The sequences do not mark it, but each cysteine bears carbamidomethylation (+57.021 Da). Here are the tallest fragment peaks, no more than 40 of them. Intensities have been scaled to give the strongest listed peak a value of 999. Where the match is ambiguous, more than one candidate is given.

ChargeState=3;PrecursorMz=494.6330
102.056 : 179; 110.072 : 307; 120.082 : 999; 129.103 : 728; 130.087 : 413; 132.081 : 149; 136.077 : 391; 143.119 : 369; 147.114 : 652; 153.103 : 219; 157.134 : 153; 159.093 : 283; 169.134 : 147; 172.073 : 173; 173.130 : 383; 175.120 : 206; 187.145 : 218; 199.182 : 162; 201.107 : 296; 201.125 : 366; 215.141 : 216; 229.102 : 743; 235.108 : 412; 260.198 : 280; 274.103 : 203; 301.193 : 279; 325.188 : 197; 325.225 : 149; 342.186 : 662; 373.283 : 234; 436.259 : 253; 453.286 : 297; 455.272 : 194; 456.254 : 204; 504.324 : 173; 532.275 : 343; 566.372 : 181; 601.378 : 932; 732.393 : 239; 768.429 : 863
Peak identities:
ion	m/z
y1 +K	147.114
y2 +L	260.198
y3 +L	373.283
y3++	187.145
y4 +M	504.324
y5 +P	601.378
y5++	301.193
b3 +KPV	325.225
b4 +Q	453.286
b5 +L	566.372
b7 +SD	768.429
y1-H2O	129.103
y1-NH3	130.087
b4-NH3	436.259
int. PVQ	325.188
int. IPM	342.186
int. IPML	455.272
First choice: KPVQLSDIPMLLK - almost certain
Modified residues: none
Calculated monoisotopic mass: 1480.8687 Da
Explained intensity: 48%
Backbone bonds with an ion: 9 of 12
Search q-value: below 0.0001
Taxon: Candida albicans
Measured neutral mass: 1480.877 Da
Order taken from the database: K1-V3, S6-D7

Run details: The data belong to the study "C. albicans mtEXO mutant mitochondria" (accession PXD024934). The sample was sourced from Candida albicans. Sample conditions: material: isolated mitochondria; extract: FASP trypsin digest. Enzyme: trypsin. Note that the data were acquired on LTQ Orbitrap Elite with HCD fragmentation.